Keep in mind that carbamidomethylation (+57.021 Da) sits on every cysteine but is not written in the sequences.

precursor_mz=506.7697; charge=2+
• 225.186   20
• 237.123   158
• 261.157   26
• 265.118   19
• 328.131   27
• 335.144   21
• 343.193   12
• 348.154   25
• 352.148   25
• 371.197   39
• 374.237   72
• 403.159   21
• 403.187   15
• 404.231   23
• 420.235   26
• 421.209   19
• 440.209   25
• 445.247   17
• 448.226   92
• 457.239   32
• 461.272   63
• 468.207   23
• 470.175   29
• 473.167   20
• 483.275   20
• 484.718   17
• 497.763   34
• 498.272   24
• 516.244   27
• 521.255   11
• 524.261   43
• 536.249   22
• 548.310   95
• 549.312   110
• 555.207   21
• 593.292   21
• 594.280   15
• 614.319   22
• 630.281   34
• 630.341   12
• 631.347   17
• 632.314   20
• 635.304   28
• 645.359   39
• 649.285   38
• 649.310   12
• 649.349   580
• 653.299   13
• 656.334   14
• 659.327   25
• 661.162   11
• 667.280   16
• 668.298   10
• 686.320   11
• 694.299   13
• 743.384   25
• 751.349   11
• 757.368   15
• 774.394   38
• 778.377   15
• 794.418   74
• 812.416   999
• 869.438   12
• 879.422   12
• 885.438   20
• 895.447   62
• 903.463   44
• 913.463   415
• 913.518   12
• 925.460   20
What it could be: {"VTYTSSLNK": 0.99}
PTMs: none; Elemental formula: C44H73N11O16; Calculated monoisotopic mass: 1011.5237 Da; Mass error: +1.2 ppm; Explained intensity: 70%; Bonds covered: 7 of 8; Precursor neutral mass: 1011.525 Da
Peak annotations: int TY-CO 237.123, y2 261.157, int TY 265.118, int YTS 352.148, y3 374.237, y8-H2O²⁺ 448.226, y8²⁺ 457.239, y4 461.272, prec-H2O²⁺ 497.763, y5 548.310, y6-H2O 631.347, y6-NH3 632.314, y6 649.349, y7-H2O 794.418, y7 812.416, y8-H2O 895.447, y8 913.463

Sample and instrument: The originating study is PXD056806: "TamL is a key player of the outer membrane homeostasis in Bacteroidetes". This one is from Flavobacterium johnsoniae. Recorded for this sample: medium: CYE medium. Proteolysis: trypsin. Instrument of acquisition: timsTOF Pro.